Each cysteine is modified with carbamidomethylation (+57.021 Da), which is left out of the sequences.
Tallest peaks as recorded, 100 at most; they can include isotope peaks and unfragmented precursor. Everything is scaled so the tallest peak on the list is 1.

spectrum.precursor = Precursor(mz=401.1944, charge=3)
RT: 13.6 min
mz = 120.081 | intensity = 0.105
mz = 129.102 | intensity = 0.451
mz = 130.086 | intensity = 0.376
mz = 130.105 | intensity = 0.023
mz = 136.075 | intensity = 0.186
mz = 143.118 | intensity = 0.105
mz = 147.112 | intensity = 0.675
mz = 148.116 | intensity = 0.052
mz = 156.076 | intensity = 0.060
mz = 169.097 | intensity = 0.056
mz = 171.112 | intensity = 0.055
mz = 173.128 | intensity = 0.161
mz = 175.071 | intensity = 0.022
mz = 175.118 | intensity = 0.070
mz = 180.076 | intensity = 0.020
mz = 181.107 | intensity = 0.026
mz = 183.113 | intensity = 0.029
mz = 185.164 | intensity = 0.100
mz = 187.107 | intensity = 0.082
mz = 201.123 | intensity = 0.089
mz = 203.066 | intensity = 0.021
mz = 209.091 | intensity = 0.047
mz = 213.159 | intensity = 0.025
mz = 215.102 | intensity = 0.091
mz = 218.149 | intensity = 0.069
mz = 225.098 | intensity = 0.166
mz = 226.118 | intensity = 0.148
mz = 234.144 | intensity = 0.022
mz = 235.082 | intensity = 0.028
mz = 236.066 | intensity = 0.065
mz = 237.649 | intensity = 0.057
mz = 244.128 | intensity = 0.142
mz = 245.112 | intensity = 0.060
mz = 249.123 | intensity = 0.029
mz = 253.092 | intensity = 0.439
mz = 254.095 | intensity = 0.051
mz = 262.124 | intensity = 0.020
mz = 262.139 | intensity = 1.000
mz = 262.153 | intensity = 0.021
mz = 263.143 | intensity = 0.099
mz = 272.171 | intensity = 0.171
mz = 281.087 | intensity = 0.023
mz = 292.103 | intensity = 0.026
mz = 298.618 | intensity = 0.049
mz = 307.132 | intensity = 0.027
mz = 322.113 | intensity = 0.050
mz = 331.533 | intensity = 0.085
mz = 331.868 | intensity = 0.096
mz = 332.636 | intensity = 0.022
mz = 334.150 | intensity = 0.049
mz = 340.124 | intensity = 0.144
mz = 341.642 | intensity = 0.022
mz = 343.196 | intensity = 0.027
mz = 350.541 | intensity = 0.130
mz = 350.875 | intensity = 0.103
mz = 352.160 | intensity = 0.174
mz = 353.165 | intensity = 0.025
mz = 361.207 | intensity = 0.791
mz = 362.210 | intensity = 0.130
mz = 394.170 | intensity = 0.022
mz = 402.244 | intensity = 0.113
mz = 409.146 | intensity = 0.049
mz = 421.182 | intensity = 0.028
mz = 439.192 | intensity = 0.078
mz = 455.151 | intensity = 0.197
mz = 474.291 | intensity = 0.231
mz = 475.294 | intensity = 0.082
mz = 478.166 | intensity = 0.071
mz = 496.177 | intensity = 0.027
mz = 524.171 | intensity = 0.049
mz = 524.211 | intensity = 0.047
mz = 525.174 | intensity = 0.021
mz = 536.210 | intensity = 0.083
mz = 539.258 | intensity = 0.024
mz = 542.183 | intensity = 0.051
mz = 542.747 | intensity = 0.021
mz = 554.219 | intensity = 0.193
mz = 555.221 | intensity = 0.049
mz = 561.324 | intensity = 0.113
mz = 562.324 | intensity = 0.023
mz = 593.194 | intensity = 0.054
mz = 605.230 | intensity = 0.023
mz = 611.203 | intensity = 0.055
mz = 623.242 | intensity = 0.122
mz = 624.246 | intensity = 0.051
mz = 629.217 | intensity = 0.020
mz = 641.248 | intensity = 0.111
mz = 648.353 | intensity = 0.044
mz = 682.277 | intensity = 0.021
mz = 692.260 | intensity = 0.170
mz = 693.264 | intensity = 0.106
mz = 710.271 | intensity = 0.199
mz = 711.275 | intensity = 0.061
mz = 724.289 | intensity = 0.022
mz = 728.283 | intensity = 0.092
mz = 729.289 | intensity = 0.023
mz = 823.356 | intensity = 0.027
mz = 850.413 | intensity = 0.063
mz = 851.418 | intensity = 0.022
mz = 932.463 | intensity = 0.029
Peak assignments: 147.112 y1 +K, 262.139 y2 +D, 361.207 y3 +V, 181.107 y3++, 474.291 y4 +L, 237.649 y4++, 561.324 y5 +S, 648.353 y6 +S, 850.413 y8 +SD, 215.102 b2 +VD, 352.160 b3 +H, 439.192 b4 +S, 554.219 b5 +D, 641.248 b6 +S, 728.283 b7 +S, 421.182 b8++ +L, 129.102 y1-H2O, 130.086 y1-NH3, 244.128 y2-H2O, 245.112 y2-NH3, 343.196 y3-H2O, 542.747 y10-H2O++, 334.150 b3-H2O, 536.210 b5-H2O, 623.242 b6-H2O, 710.271 b7-H2O, 823.356 b8-H2O, 187.107 a2, 173.128 SL-CO internal, 175.071 SS internal, 183.113 SL-H2O internal, 185.164 LV-CO internal, 201.123 SL internal, 203.066 SD internal, 213.159 LV internal, 225.098 HS internal, 253.092 DH internal, 322.113 DHS-H2O internal, 340.124 DHS internal, 455.151 DHSD internal, 130.105 y1-H2O isotope, 148.116 y1 isotope, 254.095 DH internal isotope, 263.143 y2 isotope, 353.165 b3 isotope, 362.210 y3 isotope, 475.294 y4 isotope, 555.221 b5 isotope, 562.324 y5 isotope, 624.246 b6-H2O isotope, 711.275 b7-H2O isotope, 729.289 b7 isotope, 851.418 y8 isotope
Likeliest peptide: VDHSDSSLVDK [99%]
Mods: none; Elemental formula: C49H80N14O21; Mass error: -0.7 ppm; Backbone bonds with an ion: 9 of 10; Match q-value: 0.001; Taxon: Saccharomyces cerevisiae; Termini: one end was not made by the enzyme; Stretches of unproven order: V1-D2

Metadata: Material from Saccharomyces cerevisiae was analysed. The sample: strain: BY4742 derivative; material: purified oligosaccharyltransferase complex; genotype: OST3 complex only (ost6 deletion, OST3 overexpression, OST4-1D4 tag); extract: tryptic peptides, EndoH deglycosylated. Proteins were subjected to digestion with trypsin. Mass spectrometer: Q Exactive. Fragmentation method: HCD.